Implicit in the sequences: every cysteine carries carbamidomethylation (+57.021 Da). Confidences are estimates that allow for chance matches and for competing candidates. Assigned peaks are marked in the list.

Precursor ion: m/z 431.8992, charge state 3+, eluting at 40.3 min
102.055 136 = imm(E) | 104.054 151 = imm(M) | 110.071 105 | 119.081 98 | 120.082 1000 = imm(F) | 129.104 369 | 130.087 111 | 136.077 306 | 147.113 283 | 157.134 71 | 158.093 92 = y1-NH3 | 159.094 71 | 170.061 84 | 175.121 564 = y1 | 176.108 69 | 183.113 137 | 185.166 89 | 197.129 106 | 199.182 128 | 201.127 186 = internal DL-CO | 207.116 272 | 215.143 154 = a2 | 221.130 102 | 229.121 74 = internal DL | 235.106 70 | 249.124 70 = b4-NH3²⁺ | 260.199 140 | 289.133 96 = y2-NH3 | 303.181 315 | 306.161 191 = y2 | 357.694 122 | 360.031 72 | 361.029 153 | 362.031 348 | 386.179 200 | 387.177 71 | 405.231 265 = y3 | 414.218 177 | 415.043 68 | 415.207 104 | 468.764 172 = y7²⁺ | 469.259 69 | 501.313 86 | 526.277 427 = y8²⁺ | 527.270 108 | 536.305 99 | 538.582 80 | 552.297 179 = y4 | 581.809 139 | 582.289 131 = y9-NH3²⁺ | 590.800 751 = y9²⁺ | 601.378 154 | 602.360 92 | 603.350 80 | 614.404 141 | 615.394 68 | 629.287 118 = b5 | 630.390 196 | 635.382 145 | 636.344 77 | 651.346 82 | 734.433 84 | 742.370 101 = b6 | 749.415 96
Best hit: LEDRDLFVMR
Certainty: confident
Calculated mass: 1292.6547 Da
Matched intensity: 45%
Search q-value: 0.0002
Protein: Eukaryotic translation initiation factor 3 subunit A (EIF3A, Q14152)
Location: 754-763
Species: Homo sapiens
Cleavage: one end was not made by the enzyme

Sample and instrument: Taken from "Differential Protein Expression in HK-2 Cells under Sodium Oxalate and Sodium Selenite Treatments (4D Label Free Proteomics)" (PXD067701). The sample analysed here came from Homo sapiens. Recorded for this sample: strain: HK-2; material: cells. The protein sample was treated with trypsin for digestion. Spectra from Q Exactive, fragmentation method HCD.